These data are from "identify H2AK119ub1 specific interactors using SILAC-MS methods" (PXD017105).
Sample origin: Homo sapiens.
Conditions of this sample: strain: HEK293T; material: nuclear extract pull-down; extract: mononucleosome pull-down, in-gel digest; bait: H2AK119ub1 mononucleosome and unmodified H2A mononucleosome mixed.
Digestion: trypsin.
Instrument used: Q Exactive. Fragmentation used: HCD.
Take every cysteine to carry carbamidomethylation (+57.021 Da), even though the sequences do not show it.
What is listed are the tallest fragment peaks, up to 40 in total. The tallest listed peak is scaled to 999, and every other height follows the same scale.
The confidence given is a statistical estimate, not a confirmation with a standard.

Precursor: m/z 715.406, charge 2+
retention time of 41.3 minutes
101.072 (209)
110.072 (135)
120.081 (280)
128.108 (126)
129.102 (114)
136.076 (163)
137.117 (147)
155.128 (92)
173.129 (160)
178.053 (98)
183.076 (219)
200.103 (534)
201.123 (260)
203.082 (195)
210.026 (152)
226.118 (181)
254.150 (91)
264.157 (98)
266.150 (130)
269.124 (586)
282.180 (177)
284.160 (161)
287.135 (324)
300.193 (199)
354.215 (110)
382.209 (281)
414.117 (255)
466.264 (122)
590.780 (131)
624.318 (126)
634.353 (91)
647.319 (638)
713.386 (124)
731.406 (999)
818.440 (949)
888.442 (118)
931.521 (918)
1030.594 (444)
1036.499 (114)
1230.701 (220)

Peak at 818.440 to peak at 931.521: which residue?
Taking the difference yields 113.081, in agreement with leucine or isoleucine (L/I), residue mass 113.084.

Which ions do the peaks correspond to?
imm. Q at 101.072, internal SL-CO at 173.129, b2-NH3 at 183.076, b2 at 200.103, internal SL at 201.123, internal PPA at 266.150, b3-H2O at 269.124, y2 at 282.180, b3 at 287.135, internal SLV at 300.193, b4-H2O at 382.209, y4 at 466.264, y6 at 634.353, y7 at 731.406, y8 at 818.440, y9 at 931.521, y10 at 1030.594, y12 at 1230.701

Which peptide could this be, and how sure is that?
AQSLVISPPAPSPR(+10), probability 0.99

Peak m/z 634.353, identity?
Peak m/z 634.353 -> y6: the last 6 residues (PAPSPR), charge 1+.

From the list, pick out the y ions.
y2, y4, y6, y7, y8, y9, y10 and y12.

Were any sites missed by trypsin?
None.

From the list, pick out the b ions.
b2 and b3.